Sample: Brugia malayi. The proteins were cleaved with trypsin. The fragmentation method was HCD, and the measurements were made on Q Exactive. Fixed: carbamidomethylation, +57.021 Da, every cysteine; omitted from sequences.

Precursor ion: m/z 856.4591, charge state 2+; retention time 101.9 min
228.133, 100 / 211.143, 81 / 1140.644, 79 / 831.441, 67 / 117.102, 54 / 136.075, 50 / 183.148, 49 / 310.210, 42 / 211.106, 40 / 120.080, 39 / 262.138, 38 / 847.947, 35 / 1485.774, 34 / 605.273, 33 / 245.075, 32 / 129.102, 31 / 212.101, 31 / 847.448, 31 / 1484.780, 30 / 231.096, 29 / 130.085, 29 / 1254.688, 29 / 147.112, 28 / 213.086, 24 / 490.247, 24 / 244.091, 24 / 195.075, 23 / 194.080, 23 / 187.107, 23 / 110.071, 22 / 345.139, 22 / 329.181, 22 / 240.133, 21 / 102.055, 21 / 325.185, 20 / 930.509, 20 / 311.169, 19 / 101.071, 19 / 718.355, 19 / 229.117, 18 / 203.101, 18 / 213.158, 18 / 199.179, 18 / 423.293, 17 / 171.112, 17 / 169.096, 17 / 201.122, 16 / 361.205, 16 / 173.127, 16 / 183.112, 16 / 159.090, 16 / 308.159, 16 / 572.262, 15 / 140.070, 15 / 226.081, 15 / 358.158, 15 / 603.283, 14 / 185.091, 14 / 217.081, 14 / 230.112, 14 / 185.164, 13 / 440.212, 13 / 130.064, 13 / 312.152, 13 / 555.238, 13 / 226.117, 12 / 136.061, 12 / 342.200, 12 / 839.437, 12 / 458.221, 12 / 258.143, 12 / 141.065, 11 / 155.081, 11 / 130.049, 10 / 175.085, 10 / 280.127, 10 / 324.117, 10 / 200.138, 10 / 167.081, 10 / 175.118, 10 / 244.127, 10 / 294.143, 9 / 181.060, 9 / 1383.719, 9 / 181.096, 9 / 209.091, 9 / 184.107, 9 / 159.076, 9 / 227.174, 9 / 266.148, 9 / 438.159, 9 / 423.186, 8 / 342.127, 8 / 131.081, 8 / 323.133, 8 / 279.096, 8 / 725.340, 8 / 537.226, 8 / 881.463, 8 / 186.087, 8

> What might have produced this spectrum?
VQTENPLVLIDEVDK
Conf.: confident, 99%

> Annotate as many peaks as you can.
228.133 -> b2; 1140.644 -> y10; 831.441 -> y7; 310.210 -> PLV internal; 211.106 -> b2-NH3; 262.138 -> y2; 847.947 -> precursor-NH3^2+; 1485.774 -> y13 13C; 605.273 -> y5; 129.102 -> y1-H2O; 847.448 -> precursor-H2O^2+; 1484.780 -> y13; 130.085 -> y1-NH3; 1254.688 -> y11; 147.112 -> y1; 490.247 -> y4; 345.139 -> TEN internal; 329.181 -> b3; 102.055 -> immonium E; 325.185 -> NPL internal; 930.509 -> y8; 311.169 -> b3-H2O; 101.071 -> immonium Q; 718.355 -> y6; 423.293 -> PLVL internal; 361.205 -> y3; 572.262 -> b5; 358.158 -> IDE internal; 440.212 -> b4-H2O; 312.152 -> b3-NH3; 555.238 -> b5-NH3; 342.200 -> LID internal; 458.221 -> b4; 200.138 -> a2; 244.127 -> y2-H2O; 1383.719 -> y12; 881.463 -> b8

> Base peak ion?
That's b2 at m/z 228.133, in other words the first 2 residues (VQ), charge 1+.

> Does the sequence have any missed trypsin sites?
None present.

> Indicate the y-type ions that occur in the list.
y1, y2, y3, y4, y5, y6, y7, y8, y10, y11, y12 and y13.